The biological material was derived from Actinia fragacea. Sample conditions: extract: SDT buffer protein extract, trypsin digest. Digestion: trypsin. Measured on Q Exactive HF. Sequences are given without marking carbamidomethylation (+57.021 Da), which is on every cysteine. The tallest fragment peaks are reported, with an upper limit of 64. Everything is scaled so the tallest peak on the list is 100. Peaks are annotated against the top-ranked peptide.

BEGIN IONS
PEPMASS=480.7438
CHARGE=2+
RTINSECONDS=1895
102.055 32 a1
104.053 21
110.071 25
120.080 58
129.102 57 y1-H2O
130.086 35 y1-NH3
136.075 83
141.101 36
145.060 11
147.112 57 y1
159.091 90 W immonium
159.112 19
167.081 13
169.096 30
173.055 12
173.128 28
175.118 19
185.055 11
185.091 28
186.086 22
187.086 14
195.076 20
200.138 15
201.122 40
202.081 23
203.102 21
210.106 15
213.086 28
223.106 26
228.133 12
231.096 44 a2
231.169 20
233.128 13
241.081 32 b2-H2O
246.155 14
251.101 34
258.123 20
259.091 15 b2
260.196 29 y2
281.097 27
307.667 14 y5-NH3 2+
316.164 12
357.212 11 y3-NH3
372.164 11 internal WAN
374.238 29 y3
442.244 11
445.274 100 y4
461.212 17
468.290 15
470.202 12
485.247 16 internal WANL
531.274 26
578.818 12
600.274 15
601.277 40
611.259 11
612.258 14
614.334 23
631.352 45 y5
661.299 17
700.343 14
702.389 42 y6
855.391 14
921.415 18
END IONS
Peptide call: EEAWANLK [high]
Monoisotopic mass: 959.4712 Da | Bonds covered: 6 of 7 | Precursor neutral mass: 959.473 Da | Order taken from the database: none